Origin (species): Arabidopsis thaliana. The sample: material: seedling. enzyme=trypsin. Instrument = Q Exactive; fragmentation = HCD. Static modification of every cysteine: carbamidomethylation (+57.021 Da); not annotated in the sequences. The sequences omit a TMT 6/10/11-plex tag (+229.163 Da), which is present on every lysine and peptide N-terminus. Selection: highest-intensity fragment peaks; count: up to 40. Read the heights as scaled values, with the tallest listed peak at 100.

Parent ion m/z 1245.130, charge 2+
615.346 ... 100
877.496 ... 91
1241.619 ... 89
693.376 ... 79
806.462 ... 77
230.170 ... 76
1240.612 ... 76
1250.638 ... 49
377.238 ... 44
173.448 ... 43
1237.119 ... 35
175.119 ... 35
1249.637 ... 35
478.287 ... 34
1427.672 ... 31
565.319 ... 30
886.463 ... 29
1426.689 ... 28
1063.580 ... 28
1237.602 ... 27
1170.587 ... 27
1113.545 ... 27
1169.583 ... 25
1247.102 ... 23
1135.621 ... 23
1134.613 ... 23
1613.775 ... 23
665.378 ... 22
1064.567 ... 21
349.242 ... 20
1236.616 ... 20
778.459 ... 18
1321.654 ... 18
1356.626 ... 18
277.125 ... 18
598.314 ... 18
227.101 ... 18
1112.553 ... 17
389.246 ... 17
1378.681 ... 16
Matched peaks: 175.119 (y1); 389.246 (y3); 615.346 (y5); 886.463 (y8); 1112.553 (y10); 1169.583 (y11); 1240.612 (y12); 1426.689 (y14); 377.238 (b1); 478.287 (b2); 565.319 (b3); 693.376 (b4); 806.462 (b5); 877.496 (b6); 1063.580 (b7); 1134.613 (b8); 1249.637 (b9); 598.314 (y5-NH3); 349.242 (a1); 665.378 (a4); 1236.616 (precursor-NH3++); 227.101 (internal PE); 230.170 (whole tag); 1135.621 (b8 isotope); 1170.587 (y11 isotope); 1237.119 (precursor-NH3++ isotope); 1241.619 (y12 isotope); 1250.638 (b9 isotope)
Sequences that fit: {"FTSQLAWADAGPEAAEPEITR": "99%"}
Mods: only the fixed ones
Observed mass: 2488.245 Da